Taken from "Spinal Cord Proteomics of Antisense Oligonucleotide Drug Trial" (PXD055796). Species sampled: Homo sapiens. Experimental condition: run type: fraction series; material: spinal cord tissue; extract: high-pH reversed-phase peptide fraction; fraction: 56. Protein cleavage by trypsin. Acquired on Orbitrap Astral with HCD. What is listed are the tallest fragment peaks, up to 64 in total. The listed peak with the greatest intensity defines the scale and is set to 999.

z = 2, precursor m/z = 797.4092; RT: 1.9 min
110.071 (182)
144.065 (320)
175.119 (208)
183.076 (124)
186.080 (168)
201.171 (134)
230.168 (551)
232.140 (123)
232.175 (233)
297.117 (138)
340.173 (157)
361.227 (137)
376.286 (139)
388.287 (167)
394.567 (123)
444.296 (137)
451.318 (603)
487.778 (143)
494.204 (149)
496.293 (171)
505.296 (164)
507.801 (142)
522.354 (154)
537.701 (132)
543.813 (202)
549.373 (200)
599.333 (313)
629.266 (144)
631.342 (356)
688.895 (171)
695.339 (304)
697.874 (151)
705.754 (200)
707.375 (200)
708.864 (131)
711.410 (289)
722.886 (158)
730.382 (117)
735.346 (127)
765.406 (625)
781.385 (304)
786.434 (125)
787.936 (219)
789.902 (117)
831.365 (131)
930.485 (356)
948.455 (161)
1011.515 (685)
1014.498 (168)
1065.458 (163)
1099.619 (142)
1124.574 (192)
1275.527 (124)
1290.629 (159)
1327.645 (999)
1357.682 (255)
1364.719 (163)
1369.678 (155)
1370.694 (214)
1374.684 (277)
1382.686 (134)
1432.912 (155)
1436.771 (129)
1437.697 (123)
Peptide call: [+304.2071]-M[+15.9949]QDTSEMK[+304.2071] 90%
Modifications: a TMTpro tag on the N-terminus, oxidation on M1 and a TMTpro tag on K8 | Formula: C53[13C]14H114N12[15N]4O23S2 | Theoretical neutral mass: 1592.8035 Da | Share of listed intensity explained: 19% | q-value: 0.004 | Protein match: Utrophin (UTRN, P46939) | Protein positions: 721-728 | Species: Homo sapiens | Measured neutral mass: 1592.804 Da
Interpreted peaks: 451.318 -> y1, 631.342 -> b3-CH4SO, 695.339 -> b3, 711.410 -> y3, 765.406 -> precursor-CH4SO 2+, 948.455 -> b6-CH4SO, 1014.498 -> y6, 1124.574 -> y7-H2O